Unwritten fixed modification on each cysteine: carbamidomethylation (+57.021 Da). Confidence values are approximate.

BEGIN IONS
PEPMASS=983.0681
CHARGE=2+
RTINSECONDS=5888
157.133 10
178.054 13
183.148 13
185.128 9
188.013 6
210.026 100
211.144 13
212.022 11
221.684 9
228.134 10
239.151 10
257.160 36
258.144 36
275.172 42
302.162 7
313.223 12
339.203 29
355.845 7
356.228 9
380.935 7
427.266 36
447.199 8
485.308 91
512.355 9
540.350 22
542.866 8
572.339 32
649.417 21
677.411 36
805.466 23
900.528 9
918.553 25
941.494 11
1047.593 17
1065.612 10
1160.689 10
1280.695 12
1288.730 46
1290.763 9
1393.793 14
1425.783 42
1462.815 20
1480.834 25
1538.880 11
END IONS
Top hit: ALKNIHGAIFTNLSPIQK [very strong, 99%]
Mods: none
Intensity explained: 77%
Backbone bonds with an ion: 12 of 17
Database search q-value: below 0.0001
Taxon: Leishmania tarentolae
Measured neutral mass: 1964.122 Da
Identified fragments: 157.133 [a2] | 183.148 [internal PI-CO] | 185.128 [b2] | 211.144 [internal PI] | 228.134 [internal NI] | 257.160 [y2-H2O] | 258.144 [y2-NH3] | 275.172 [y2] | 313.223 [b3] | 339.203 [internal PIQ] | 356.228 [internal LKN] | 427.266 [b4] | 485.308 [y4] | 512.355 [a5] | 540.350 [b5] | 572.339 [y5] | 649.417 [a6] | 677.411 [b6] | 805.466 [b8] | 900.528 [y8] | 918.553 [b9] | 1047.593 [y9] | 1065.612 [b10] | 1280.695 [b12] | 1288.730 [y12] | 1393.793 [b13] | 1425.783 [y13] | 1462.815 [b14-H2O] | 1480.834 [b14] | 1538.880 [y14]

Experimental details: The study's record names Leishmania tarentolae and Trypanosoma cruzi cruzi. Protein digestion was performed with trypsin. Instrument for these spectra: Q Exactive.